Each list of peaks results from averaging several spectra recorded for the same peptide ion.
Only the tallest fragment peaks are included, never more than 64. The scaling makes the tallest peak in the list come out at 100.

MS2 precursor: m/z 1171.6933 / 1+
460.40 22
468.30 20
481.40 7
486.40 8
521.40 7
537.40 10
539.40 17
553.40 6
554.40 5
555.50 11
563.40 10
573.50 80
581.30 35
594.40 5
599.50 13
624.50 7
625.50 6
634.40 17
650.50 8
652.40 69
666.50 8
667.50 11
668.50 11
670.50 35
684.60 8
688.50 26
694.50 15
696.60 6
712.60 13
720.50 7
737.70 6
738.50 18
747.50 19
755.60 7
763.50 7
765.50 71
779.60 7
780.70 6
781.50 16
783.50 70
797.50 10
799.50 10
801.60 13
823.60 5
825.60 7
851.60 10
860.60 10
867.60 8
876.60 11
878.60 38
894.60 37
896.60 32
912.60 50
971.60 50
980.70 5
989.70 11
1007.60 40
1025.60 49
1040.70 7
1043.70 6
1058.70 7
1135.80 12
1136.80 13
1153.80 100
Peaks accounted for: 460.40 is y4, 573.50 is y5, 688.50 is y6, 801.60 is y7, 971.60 is y9, 1058.70 is y10, 599.50 is b6, 712.60 is b7, 783.50 is b8, 896.60 is b9, 1025.60 is b10, 555.50 is y5-H2O, 670.50 is y6-H2O, 581.30 is b6-H2O, 694.50 is b7-H2O, 765.50 is b8-H2O, 878.60 is b9-H2O, 1007.60 is b10-H2O, 684.60 is a7, 1153.80 is precursor-H2O
Suggested sequence: LSGLLDLALEK [99%]
Mods: none
Monoisotopic mass: 1170.6860 Da
Intensity explained: 57%
Order not fixed by the main ion series: G3-L4

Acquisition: The sample was obtained from Rattus norvegicus. Fragmentation used: CID. Fragment masses are of low resolution, good to about 0.5 m/z.